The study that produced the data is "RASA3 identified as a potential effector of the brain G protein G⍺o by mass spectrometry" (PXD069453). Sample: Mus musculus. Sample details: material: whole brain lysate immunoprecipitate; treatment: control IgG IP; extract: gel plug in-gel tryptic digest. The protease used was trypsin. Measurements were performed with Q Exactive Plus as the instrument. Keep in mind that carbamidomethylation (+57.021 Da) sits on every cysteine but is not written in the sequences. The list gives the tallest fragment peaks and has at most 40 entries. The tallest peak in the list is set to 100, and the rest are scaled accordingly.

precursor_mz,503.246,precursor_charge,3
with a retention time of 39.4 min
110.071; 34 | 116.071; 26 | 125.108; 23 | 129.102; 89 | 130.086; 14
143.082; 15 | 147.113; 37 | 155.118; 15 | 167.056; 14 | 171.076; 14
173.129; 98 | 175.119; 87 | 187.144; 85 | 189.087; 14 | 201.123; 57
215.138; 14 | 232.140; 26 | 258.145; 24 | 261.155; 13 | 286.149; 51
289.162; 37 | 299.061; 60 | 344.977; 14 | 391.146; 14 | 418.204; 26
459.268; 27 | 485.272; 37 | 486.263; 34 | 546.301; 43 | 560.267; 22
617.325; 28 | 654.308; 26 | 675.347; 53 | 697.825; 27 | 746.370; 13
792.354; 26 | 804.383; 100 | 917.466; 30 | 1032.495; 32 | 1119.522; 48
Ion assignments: y(1) +R = 175.119 | y(2) +N = 289.162 | y(3) +E = 418.204 | y(4) +K = 546.301 | y(5) +E = 675.347 | y(6) +E = 804.383 | y(7) +I = 917.466 | y(8) +D = 1032.495 | y(9) +S = 1119.522 | y(9)^2 = 560.267 | y(11)^2 +ST = 654.308 | y(12)^2 +S = 697.825 | b(2) +LS = 201.123 | a(2) = 173.129 | ST-H2O internal = 171.076 | ST internal = 189.087 | EK internal = 258.145 | STSD internal = 391.146
Leading candidate: LSSTSDIEEKENR
Chance of being right: 99%
Alternatives: -
Mods: none
Elemental formula: C60H102N18O27
Monoisotopic mass: 1506.7162 Da
Share of listed intensity explained: 52%
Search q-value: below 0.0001
Protein match: Protein phosphatase 1 regulatory subunit 12B (Ppp1r12b, Q8BG95)
Protein positions: 501-513
Protein's organism: Mus musculus
Measured neutral mass: 1506.716 Da
Order not fixed by the main ion series: S3-T4